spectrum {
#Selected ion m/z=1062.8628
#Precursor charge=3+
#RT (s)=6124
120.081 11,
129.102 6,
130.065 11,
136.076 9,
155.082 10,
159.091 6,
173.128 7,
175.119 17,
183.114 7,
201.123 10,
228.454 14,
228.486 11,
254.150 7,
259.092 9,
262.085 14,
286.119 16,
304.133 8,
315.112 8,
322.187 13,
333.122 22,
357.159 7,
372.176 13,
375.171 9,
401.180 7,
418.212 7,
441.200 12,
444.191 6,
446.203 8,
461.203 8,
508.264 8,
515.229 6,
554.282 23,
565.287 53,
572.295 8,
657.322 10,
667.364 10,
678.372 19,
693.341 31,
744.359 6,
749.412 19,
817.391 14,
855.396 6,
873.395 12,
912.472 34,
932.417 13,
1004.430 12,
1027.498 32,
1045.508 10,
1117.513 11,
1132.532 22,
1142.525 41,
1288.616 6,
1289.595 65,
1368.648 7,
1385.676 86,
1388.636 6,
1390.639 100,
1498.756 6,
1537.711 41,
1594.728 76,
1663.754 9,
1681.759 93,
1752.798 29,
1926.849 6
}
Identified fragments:
* 175.12 = y1 +R
* 817.39 = y8
* 932.42 = y9 +D
* 1045.51 = y10 +L
* 1132.53 = y11 +S
* 1288.62 = y13 +GV
* 1385.68 = y14 +P
* 693.34 = y14²⁺
* 1498.76 = y15 +I
* 259.09 = b2 +EE
* 372.18 = b3 +L
* 572.30 = b5 +IS
* 1027.50 = y10-H2O
* 1368.65 = y14-NH3
* 554.28 = b5-H2O
* 667.36 = b6-H2O
* 254.15 = internal-PGV
* 401.18 = internal-QNGT
* 461.20 = internal-PEFS
* 657.32 = internal-PEFSPV
* 120.08 = Imm-F
Top candidate: EELISIPEFSPVSEMIPGVSLDQNGTGNAR
Reliability: 90%
PTMs: none; Calculated mass: 3185.5551 Da; Precursor mass error: +3.6 ppm; Backbone bonds with an ion: 11 of 29; From protein: MAP7 domain-containing protein 2 (MAP7D2, Q96T17); Position in protein: 655-684; Organism: Homo sapiens; Observed mass: 3185.567 Da; Order not fixed by the main ion series: I4-S5, I6-M15, G18-V19, Q23-A29

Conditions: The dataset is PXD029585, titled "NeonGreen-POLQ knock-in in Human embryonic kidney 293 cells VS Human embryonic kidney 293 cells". The sample originates from Homo sapiens. Sample conditions: strain: HEK-293T; material: nuclear extract; extract: mNeonGreen-Trap immunoprecipitation. Protein cleavage by trypsin. How were the spectra acquired? On Orbitrap Exploris 480, using HCD.